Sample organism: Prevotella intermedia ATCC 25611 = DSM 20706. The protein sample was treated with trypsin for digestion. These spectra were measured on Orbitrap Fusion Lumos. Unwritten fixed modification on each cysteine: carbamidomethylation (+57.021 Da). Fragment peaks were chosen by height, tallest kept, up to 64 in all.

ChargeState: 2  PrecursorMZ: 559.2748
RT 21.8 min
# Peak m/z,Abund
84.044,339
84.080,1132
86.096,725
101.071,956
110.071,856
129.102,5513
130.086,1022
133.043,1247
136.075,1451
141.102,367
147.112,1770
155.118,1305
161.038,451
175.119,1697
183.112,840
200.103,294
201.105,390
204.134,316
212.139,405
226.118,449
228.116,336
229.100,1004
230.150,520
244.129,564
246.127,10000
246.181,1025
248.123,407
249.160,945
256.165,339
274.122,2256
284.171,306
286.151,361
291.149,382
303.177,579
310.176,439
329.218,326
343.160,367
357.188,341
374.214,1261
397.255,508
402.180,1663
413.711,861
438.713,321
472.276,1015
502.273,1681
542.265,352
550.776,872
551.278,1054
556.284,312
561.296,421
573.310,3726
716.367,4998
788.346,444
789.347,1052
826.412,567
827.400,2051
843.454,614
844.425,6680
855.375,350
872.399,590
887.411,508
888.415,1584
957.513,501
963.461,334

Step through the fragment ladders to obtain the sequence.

Precursor (2+) at m/z 559.2748: neutral mass 1116.535 Da.

y series, read from the C-terminus, beginning at water plus a proton (19.018):
y1 175.119: +156.101 = R
y2 303.177: +128.058 = Q
y3 374.214: +71.037 = A
y4 502.273: +128.059 = Q
y5 573.310: +71.037 = A
y6 716.367: +143.057 = E(+14.02)
y7 844.425: +128.058 = Q
y8 957.513: +113.088 = L/I
End of the y ladder to MH+: 160.03 = C(+57.02)

The b-ion series, read from the N-terminus, with a start of 1.007 (one proton):
b2 274.122: +273.115 = a gap, perhaps C(+57.02) + L/I, or S + W
b3 402.180: +128.058 = Q

The peptide in the match is CLQE(me)AQAQR, at 1116.535 Da by calculation. Note that the steps do not separate L from I.

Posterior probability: 90%
Annotated peaks:
Q-NH3 immonium	84.044
L/I immonium	86.096
Q immonium	101.071
a1+	133.043
y1+	175.119
int. AQ	200.103
a2+	246.127
b2+	274.122
y2-NH3+	286.151
y2+	303.177
int. QE(me)A	343.160
y3-NH3+	357.188
y3+	374.214
b3+	402.180
y7-H2O++	413.711
y4+	502.273
y5-NH3+	556.284
y5+	573.310
y6+	716.367
y7-H2O+	826.412
y7-NH3+	827.400
y7+	844.425
y8+	957.513